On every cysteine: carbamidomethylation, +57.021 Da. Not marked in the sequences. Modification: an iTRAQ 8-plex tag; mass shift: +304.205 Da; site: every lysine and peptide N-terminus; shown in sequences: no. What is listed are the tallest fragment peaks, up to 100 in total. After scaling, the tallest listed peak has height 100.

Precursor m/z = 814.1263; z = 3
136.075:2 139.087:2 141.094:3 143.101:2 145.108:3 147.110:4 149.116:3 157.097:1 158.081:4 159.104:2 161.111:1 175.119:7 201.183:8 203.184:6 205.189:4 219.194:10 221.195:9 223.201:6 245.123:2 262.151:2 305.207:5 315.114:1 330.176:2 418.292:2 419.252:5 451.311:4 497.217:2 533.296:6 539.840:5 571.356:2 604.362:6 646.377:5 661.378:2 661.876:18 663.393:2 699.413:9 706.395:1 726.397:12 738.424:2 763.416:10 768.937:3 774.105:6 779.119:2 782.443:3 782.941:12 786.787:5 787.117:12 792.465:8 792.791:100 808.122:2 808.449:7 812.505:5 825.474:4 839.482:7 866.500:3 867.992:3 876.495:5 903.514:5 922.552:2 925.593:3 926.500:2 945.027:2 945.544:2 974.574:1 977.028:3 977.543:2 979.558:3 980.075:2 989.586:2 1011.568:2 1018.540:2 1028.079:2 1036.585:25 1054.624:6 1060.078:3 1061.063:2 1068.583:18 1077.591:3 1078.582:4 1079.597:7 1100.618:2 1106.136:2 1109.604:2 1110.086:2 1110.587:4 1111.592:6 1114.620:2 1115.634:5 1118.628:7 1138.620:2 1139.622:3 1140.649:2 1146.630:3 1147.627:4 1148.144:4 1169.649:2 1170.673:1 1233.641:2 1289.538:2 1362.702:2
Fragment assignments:
mz,ion
175.119,y1 +R
262.151,y2 +S
706.395,y6
763.416,y7 +G
876.495,y8 +I
989.586,y9 +L
1118.628,y10 +E
1233.641,y11 +D
1362.702,y12 +E
1011.568,y15^2 +NLK
419.252,b1 +N
533.296,b2 +N
646.377,b3 +L
539.840,b4^2 +K
604.362,b5^2 +E
661.876,b6^2 +D
726.397,b7^2 +E
782.941,b8^2 +L
839.482,b9^2 +I
867.992,b10^2 +G
903.514,b11^2 +A
977.028,b12^2 +M[Oxidation]
245.123,y2-NH3
571.356,y5-CH4SO
699.413,y7-CH4SO
1054.624,y10-CH4SO
1100.618,y10-H2O
1169.649,y11-CH4SO
945.544,y14-H2O^2
979.558,y15-CH4SO^2
792.791,precursor-CH4SO^3
808.122,precursor-H2O^3
808.449,precursor-NH3^3
Assignment: NNLKEDELIGAM[Oxidation]IISR
Match probability: 99%
Lower-ranked matches: none
Modified residues: oxidation on M12
Error: -1.9 ppm
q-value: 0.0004
Taxon: Phaeodactylum tricornutum
Stretches of unproven order: none

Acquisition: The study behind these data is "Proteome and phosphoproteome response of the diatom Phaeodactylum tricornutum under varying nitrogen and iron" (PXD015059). The biological source of the sample is Phaeodactylum tricornutum. Sample conditions: material: cells. The protease here was trypsin. The mass spectrometer was LTQ Orbitrap Velos.